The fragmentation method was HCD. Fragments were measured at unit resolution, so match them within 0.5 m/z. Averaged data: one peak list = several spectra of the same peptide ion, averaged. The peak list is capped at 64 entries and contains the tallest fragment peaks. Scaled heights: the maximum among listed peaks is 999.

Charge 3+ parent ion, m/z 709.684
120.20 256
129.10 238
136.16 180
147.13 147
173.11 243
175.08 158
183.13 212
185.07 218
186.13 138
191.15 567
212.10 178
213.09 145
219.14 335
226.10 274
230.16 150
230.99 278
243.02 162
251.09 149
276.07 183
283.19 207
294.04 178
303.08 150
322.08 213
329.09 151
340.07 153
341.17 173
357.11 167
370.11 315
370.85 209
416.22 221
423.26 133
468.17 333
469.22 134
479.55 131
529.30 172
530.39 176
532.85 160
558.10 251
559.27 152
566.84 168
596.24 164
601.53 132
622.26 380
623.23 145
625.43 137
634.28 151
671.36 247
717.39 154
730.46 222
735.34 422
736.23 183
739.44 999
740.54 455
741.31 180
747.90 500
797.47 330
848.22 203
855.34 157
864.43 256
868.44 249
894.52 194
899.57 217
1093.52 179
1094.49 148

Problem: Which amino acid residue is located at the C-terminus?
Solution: Lysine (K).

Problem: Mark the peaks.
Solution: 129.10 y1-H2O | 147.13 y1 | 212.10 y3 2+ | 230.99 b2 | 276.07 y2-H2O or y4 2+ | 294.04 y2 | 423.26 y3 | 622.26 y5 | 623.23 y5 iso1 | 717.39 y6-H2O | 735.34 y6 | 736.23 y6 iso1 | 797.47 b7 | 894.52 b8 | 899.57 y16 2+

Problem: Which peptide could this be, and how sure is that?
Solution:
  DDVPQNQPSLGQIIAQEM(ox)K (0.99)